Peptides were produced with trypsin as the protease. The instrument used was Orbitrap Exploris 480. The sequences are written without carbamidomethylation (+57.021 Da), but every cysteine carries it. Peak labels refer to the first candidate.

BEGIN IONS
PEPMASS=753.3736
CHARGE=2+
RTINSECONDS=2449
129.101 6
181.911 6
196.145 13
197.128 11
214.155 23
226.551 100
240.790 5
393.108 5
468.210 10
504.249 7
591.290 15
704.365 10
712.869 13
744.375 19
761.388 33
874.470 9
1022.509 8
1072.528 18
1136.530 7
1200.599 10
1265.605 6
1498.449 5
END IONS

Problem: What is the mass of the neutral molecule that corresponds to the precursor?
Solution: Computed: 1504.733 Da. Method: (m/z − 1.00728) × 2.

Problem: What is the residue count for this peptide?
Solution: Its length is 13 residues.

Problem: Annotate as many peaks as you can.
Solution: 504.249 -> y4 | 704.365 -> y6 +LS | 761.388 -> y7 +G | 874.470 -> y8 +L | 1136.530 -> y10 +DM[Oxidation] | 1072.528 -> y10-CH4SO | 1200.599 -> y11-CH4SO | 468.210 -> b4-NH3 | 214.155 -> a2

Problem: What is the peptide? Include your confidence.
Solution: QIQDM[Oxidation]LGLSSQNR - almost certain, 99%

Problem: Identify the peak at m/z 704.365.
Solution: The ion y6 gives the peak at m/z 704.365; it corresponds to the last 6 residues (LSSQNR), charge 1+.

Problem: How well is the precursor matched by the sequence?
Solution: Calculated m/z: 753.3725; error: +1.5 ppm.